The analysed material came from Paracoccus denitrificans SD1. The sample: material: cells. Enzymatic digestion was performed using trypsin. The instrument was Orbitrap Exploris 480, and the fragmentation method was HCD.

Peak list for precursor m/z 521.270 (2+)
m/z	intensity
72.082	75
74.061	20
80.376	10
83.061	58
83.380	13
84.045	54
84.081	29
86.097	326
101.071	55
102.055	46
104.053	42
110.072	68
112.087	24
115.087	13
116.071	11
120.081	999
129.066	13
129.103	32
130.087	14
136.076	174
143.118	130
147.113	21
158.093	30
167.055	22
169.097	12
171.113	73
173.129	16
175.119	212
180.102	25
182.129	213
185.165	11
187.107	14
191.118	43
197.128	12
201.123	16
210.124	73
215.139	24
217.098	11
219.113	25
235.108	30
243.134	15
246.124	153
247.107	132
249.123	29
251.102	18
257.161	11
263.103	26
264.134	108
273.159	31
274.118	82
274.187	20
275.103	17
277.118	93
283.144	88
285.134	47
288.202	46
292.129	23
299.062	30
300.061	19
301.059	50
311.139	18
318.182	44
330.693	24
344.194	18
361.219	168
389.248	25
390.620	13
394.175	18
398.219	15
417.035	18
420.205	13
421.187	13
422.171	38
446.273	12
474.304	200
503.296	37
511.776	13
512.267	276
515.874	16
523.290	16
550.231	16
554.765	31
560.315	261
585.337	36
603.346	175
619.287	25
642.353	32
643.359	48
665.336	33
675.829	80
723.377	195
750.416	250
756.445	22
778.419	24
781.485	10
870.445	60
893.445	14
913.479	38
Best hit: QYFEISVR
Est. probability: 99%
Mods: none | Calculated monoisotopic mass: 1040.5291 Da | Backbone bonds with an ion: 7 of 7 | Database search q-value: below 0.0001 | Protein: Reverse transcriptase domain-containing protein (Pden_0447, A1AZ67) | Species: Paracoccus denitrificans | Order taken from the database: none
Ion assignments: imm V at 72.08, imm E-H2O at 84.05, imm L/I at 86.10, a1 at 101.07, imm E at 102.06, imm R-NH3 at 112.09, imm F at 120.08, imm Y at 136.08, y1-NH3 at 158.09, internal-SV-H2O at 169.10, internal-IS-CO at 173.13, y1 at 175.12, internal-SV at 187.11, internal-IS at 201.12, internal-EI-CO at 215.14, internal-EI at 243.13, internal-FE-CO at 249.12, y2-NH3 at 257.16, a2 at 264.13, b2-H2O at 274.12, y2 at 274.19, b2-NH3 at 275.10, internal-FE at 277.12, internal-YF-CO at 283.14, b2 at 292.13, internal-YF at 311.14, y3-NH3 at 344.19, y3 at 361.22, b3-H2O at 421.19, b3-NH3 at 422.17, y4 at 474.30, precursor-H2O^2+ at 512.27, b4-H2O at 550.23, y5-H2O at 585.34, y5 at 603.35, y6 at 750.42, y7 at 913.48
Probably co-isolated: GLFYGGSLAR [z=2] - b2 at 171.11, b3 at 318.18, y4 at 446.27, y5 at 503.30, y6 at 560.32, y7 at 723.38, y8 at 870.45